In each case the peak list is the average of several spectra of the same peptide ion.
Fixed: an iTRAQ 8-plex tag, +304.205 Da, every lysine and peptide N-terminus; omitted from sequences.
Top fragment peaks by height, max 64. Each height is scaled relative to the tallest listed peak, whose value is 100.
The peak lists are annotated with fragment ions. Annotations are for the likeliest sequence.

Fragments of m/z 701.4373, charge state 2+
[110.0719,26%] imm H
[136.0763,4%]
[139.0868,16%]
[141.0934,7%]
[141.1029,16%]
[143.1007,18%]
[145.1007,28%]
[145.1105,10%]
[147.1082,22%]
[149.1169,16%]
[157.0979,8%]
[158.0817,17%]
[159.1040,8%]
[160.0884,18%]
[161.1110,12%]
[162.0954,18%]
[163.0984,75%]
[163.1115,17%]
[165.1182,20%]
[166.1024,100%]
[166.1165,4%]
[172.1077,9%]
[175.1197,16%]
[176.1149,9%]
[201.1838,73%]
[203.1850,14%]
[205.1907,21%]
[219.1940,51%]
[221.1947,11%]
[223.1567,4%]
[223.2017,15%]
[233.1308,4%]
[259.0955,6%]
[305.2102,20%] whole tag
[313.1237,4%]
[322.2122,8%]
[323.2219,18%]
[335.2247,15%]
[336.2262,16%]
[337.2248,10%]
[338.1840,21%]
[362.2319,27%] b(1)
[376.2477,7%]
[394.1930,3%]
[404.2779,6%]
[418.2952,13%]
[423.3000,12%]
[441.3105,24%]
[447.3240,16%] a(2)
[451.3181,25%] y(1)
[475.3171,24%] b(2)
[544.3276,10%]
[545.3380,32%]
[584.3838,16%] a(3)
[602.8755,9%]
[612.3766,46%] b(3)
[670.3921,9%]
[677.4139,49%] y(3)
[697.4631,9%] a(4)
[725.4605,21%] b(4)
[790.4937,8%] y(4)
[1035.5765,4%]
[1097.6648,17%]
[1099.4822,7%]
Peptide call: GLHLPEK
Probability: 99%
Molecular formula: C50[13C]14H108N16[15N]2O16 | Theoretical neutral mass: 1400.8601 Da | Matched intensity: 24% | Organism: Escherichia coli | Order taken from the database: P5-E6

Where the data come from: The sample was prepared from Escherichia coli. The data were collected using HCD fragmentation.